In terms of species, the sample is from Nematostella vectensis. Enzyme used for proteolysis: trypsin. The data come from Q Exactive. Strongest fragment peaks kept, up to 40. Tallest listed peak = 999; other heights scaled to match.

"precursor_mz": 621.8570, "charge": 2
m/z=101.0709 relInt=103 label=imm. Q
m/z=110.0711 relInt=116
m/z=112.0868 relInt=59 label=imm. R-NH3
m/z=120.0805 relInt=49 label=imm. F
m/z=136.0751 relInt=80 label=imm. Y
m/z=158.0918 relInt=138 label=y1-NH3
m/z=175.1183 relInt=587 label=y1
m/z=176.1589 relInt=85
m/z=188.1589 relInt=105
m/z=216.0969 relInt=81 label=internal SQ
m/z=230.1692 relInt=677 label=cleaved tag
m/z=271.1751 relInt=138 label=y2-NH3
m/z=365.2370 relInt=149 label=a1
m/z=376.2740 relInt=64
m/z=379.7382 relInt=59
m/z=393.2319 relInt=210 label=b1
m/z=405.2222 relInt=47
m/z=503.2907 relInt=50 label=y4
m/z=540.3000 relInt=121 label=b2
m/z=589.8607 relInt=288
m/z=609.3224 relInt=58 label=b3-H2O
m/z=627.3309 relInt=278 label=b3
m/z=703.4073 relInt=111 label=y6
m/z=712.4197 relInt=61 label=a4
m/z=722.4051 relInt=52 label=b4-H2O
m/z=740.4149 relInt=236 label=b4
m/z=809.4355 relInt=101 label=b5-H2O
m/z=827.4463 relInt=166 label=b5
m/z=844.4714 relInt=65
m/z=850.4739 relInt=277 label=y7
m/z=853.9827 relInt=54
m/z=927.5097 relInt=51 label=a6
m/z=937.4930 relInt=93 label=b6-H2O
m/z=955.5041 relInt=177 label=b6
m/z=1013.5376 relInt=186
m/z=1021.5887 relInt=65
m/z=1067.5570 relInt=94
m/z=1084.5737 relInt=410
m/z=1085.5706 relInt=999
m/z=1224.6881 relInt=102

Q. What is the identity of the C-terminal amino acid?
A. Arginine, i.e. R.

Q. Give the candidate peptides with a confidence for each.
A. (tmt)-YFSISQIR
Confidence: 99%

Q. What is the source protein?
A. Vacuolar protein sorting-associated protein 53 homolog (NEMVEDRAFT_v1g115608, A7SEW1), residues 167 to 174.

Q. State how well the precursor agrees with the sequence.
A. The computed m/z is 621.8558; the error is therefore +1.9 ppm.

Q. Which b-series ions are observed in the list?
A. b1, b2, b3, b4, b5 and b6.

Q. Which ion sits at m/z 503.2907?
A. Ion y4 is the peak at m/z 503.2907: the last 4 residues (SQIR), charge 1+.